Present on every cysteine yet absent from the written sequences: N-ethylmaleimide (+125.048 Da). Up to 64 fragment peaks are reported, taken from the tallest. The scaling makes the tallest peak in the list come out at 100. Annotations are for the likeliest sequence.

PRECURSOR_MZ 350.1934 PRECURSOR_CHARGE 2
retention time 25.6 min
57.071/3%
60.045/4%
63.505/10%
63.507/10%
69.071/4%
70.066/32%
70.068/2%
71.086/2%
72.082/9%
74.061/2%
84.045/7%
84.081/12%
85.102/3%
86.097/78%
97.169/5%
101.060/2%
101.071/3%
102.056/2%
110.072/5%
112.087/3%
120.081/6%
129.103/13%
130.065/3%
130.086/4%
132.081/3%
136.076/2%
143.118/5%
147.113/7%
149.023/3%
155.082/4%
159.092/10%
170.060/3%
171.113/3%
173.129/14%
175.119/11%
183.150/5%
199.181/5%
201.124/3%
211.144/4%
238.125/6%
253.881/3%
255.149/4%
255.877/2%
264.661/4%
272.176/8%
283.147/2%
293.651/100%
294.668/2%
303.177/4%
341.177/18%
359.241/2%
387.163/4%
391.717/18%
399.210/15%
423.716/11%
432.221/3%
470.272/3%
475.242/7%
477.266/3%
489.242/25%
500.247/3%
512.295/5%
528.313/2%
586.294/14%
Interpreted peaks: 70.066: imm P; 84.045: imm E-H2O; 86.097: imm L/I; 102.056: imm E; 112.087: imm R-NH3; 155.082: internal-PG; 175.119: y1; 183.150: a2; 211.144: b2; 293.651: y6^2+; 303.177: y3; 432.221: y4; 489.242: y5; 586.294: y6
Peptide call: LPGEGAR
P(correct): 0.95
Formula: C29H50N10O10; Explained intensity: 51%; Cleavages seen: 5 of 6; Species: Drosophila melanogaster; Measured neutral mass: 698.372 Da; Order taken from the database: G5-A6

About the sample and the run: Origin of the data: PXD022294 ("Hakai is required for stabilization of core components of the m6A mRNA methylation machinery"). The sample material stems from Drosophila melanogaster. Recorded for this sample: strain: S2R+; material: cells; genotype: control knockdown (lacZ dsRNA). Digestion: trypsin. Measured on Q Exactive Plus (HCD).